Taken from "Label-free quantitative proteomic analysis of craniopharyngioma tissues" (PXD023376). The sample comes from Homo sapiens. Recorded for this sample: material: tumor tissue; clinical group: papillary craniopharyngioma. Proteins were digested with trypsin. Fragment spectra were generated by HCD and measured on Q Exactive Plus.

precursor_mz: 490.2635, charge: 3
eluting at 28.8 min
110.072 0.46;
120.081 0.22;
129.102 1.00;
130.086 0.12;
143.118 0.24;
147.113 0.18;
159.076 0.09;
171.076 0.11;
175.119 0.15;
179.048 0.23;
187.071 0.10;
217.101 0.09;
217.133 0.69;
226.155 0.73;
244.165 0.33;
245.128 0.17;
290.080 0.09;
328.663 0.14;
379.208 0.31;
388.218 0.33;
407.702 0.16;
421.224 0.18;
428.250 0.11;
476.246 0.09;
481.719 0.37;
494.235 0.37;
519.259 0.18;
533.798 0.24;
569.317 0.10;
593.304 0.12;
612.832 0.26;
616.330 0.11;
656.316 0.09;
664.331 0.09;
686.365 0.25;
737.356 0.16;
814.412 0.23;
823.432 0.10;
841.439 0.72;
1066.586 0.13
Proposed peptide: PFSAPKPQTSPSPK
Match confidence: 0.99
Modifications: none | Calculated monoisotopic mass: 1467.7722 Da | Precursor error: -2.4 ppm | Share of listed intensity explained: 57% | Backbone bonds with an ion: 9 of 13 | Protein: Adenylyl cyclase-associated protein 1 (CAP1, Q01518) | Precursor neutral mass: 1467.769 Da
Peak labels:
m/z 129.102: y1-H2O
m/z 226.155: y2-H2O
m/z 841.439: y8
m/z 217.133: a2
m/z 244.165: y2
m/z 612.832: y12(2+)
m/z 686.365: y13(2+)
m/z 533.798: y10(2+)
m/z 120.081: immonium F
m/z 421.224: y8(2+)
m/z 147.113: y1
m/z 245.128: b2
m/z 1066.586: y10
m/z 130.086: y1-NH3
m/z 428.250: y4
m/z 616.330: y6
m/z 569.317: y11(2+)
m/z 823.432: y8-H2O